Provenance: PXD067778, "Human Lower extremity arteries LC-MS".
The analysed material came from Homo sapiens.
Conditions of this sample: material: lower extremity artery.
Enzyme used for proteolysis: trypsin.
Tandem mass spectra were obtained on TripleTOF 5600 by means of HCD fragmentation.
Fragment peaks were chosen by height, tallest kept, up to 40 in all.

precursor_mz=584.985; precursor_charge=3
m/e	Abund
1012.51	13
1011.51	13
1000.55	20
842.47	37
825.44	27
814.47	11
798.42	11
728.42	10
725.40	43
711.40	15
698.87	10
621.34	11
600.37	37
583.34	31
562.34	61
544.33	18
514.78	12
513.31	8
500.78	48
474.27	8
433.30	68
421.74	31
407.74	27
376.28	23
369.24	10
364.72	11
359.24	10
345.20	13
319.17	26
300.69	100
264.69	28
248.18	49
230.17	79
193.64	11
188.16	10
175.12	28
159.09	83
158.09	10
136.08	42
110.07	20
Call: [+229.1629]-RVDQNWYEGK[+229.1629]
Est. probability: 0.99
Calculated mass: 1751.9361 Da
Intensity explained: 67%
Bonds covered: 8 of 9
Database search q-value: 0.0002
Source protein: Sorbin and SH3 domain-containing protein 2 (SORBS2, O94875)
Position in protein: 970-979
Protein's organism: Homo sapiens
Precursor neutral mass: 1751.933 Da
Residues the ladder does not order: V2-D3
Labelled peaks: 136.08 = Y immonium | 159.09 = W immonium | 193.64 = b1²⁺ | 230.17 = whole tag | 300.69 = b3²⁺ | 364.72 = b4²⁺ | 376.28 = y1 | 421.74 = b5²⁺ | 433.30 = y2 | 514.78 = b6²⁺ | 544.33 = y3-H2O | 562.34 = y3 | 583.34 = b3-NH3 | 600.37 = b3 | 711.40 = b4-NH3 | 725.40 = y4 | 728.42 = b4 | 814.47 = a5 | 825.44 = b5-NH3 | 842.47 = b5